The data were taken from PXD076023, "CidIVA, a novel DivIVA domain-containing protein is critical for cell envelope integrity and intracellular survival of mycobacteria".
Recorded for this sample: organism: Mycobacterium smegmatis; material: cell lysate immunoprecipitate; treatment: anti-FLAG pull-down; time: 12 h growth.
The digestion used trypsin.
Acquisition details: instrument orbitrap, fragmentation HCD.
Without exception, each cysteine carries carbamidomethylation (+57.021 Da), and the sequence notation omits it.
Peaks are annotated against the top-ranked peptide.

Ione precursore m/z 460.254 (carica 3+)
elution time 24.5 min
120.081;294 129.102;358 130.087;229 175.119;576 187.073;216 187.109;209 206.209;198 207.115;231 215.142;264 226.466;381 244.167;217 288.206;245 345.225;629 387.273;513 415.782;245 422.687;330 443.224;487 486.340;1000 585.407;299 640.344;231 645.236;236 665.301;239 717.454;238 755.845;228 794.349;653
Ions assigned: 175.119 = y1 | 288.206 = y2 | 387.273 = y3 | 486.340 = y4 | 585.407 = y5 | 640.344 = y13++ | 665.301 = b8 | 794.349 = b9 | 129.102 = a2 | 187.073 = DA internal
First choice: VGHDAGAGEVVVLR
Confidence: 99%
PTMs: none | Molecular formula: C59H99N19O19 | Calculated mass: 1377.7365 Da | Share of listed intensity explained: 50% | Cleavages seen: 7 of 13 | Residues the ladder does not order: G2-G8